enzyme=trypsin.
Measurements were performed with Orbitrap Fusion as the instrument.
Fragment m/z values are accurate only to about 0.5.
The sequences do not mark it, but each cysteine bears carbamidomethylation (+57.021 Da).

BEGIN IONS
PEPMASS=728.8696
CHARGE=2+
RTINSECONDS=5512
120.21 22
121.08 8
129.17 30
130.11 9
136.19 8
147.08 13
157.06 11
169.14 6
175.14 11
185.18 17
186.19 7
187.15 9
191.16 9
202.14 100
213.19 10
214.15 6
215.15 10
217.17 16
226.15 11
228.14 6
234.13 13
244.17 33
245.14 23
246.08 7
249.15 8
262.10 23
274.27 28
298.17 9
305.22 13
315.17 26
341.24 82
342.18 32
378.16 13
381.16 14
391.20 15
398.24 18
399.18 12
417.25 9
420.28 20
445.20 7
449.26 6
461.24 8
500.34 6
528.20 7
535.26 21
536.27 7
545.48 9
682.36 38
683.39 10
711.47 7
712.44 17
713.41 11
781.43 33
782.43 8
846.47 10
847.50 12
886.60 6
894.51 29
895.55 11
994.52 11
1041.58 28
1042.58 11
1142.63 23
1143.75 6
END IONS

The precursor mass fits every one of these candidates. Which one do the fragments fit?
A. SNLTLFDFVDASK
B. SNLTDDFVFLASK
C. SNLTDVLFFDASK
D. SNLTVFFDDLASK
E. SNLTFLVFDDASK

It's E: SNLTFLVFDDASK. The number of matched b and y ions is 10 for A, 7 for B, 8 for C, 8 for D and 14 for E.

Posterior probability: 99%
Fragment assignments:
y1 +K	147.08
y2 +S	234.13
y3 +A	305.22
y4 +D	420.28
y5 +D	535.26
y6 +F	682.36
y7 +V	781.43
y7++	391.20
y8 +L	894.51
y9 +F	1041.58
y10 +T	1142.63
b2 +SN	202.14
b3 +L	315.17
y1-H2O	129.17
y2-NH3	217.17
b2-NH3	185.18
b3-NH3	298.17
b4-H2O	398.24
F immonium	120.21
y5 isotope	536.27
y6 isotope	683.39
y7 isotope	782.43
y8 isotope	895.55
y9 isotope	1042.58
y10 isotope	1143.75